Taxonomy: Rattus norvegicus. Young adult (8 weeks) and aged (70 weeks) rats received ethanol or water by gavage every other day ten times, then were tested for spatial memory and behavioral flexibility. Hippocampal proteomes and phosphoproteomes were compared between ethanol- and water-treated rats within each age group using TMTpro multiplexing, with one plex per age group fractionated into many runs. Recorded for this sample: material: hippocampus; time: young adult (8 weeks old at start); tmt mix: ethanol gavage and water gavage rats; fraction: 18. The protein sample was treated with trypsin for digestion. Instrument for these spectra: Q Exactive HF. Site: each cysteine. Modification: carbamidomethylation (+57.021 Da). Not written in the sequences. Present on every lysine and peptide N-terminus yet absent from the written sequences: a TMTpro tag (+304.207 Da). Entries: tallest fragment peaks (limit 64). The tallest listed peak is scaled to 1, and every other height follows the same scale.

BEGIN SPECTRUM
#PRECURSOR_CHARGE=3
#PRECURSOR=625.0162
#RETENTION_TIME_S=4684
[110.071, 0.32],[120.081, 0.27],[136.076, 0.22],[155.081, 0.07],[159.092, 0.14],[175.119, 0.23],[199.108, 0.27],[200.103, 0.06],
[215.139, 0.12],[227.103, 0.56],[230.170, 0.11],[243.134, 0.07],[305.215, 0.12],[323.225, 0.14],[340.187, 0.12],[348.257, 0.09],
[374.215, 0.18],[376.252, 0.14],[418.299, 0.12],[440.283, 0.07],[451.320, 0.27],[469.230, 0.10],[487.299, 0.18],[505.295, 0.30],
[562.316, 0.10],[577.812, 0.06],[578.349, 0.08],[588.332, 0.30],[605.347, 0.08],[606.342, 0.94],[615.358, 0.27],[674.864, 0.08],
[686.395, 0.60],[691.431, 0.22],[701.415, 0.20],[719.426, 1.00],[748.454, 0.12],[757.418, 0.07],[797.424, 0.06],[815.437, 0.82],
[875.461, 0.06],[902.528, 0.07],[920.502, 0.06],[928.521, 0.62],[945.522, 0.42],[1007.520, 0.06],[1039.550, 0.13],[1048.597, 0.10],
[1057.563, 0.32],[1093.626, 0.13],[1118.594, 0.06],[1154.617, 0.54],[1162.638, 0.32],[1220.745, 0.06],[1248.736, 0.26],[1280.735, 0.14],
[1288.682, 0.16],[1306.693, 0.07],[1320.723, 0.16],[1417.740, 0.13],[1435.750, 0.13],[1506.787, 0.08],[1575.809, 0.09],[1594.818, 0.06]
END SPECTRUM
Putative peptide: AETLPEIEAQLAQR
Posterior probability: 99%
Not ruled out: nothing close
PTMs: only the fixed ones | Chemical formula: C75[13C]7H138N20[15N]2O27 | Calculated monoisotopic mass: 1872.0277 Da | Matched intensity: 68% | Cleavages seen: 12 of 13 | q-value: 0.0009 | Precursor neutral mass: 1872.027 Da | Residues whose order the peaks leave open: A12-Q13
Assigned peaks: y1 175.12; internal-PE-CO 199.11; internal-AQ 200.10; internal-TL 215.14; internal-PE 227.10; internal-EI 243.13; intact tag 305.22; internal-LPE 340.19; a1 348.26; y3 374.22; b1 376.25; internal-PEIE 469.23; y4 487.30; b2 505.30; y10 2+ 577.81; a3 578.35; b3-H2O 588.33; b3 606.34; y5 615.36; y6 686.40; a4 691.43; b4-H2O 701.42; b4 719.43; y7-H2O 797.42; y7 815.44; y8 928.52; b6 945.52; y9-H2O 1039.55; y9 1057.56; y10 1154.62